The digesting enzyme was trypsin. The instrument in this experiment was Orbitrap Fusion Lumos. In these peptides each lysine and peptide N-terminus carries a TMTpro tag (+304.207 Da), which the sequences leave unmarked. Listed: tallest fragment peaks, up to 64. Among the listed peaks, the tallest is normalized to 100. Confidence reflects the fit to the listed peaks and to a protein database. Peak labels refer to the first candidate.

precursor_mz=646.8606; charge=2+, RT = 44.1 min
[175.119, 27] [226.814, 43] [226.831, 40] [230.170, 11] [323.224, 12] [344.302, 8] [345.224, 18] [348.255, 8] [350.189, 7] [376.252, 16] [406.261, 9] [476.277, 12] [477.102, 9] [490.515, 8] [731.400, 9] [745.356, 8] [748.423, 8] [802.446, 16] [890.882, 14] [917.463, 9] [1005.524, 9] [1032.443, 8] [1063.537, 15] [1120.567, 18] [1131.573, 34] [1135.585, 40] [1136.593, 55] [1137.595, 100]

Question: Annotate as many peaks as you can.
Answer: 175.119 (y1) | 345.224 (y3) | 348.255 (a1) | 376.252 (b1) | 731.400 (y7) | 748.423 (b5) | 917.463 (y9) | 1005.524 (b8)

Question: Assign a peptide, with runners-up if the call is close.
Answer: AGEVSAEGLR
Confidence in the match: confident

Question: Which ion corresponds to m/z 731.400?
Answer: m/z 731.400 = y7; the last 7 residues (VSAEGLR), charge 1+.

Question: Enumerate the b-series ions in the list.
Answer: b1, b5 and b8.

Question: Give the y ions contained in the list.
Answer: y1, y3, y7 and y9.